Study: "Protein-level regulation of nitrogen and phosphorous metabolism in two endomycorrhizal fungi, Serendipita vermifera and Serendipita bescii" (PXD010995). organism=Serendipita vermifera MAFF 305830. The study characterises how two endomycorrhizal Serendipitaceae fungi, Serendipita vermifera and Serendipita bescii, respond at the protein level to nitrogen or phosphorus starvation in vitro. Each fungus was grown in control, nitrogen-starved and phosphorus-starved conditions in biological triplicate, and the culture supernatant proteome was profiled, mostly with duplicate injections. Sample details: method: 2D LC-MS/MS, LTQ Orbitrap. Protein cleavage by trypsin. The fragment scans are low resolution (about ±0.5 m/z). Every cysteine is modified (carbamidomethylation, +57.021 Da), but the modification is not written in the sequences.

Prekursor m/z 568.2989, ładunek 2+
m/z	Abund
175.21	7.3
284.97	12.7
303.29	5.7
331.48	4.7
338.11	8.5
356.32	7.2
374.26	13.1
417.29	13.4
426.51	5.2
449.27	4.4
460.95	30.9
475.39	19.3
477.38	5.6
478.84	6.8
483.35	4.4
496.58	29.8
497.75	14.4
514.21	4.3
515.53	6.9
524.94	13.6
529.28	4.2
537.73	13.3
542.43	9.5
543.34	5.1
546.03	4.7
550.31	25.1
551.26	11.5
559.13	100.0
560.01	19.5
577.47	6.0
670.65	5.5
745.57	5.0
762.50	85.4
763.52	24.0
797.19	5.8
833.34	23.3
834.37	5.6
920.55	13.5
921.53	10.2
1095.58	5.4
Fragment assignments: prec-H2O 2+ (559.13), y6 (762.50), y8 2+ (460.95), y9 2+ (496.58), y6 isotope (763.52), b9 or y7 (833.34), y4 (475.39), y10 2+ (524.94), y8 (920.55), y7 2+ (417.29), y3 or b5 (374.26), y8 isotope (921.53), b6-H2O (542.43), y1 (175.21)
Sequences that fit:
- SGASAWTTAKR (very strong)
PTMs: none | Error: +4.5 ppm | Matched intensity: 65% | Bond coverage: 7 of 10 | Source protein: GmrSD restriction endonucleases C-terminal domain-containing protein (M408DRAFT_52856, A0A0C3AST3) | Protein positions: 104-114 | Organism: Serendipita vermifera | Neutral mass: 1134.583 Da | Residues the ladder does not order: W6-T7, T8-K10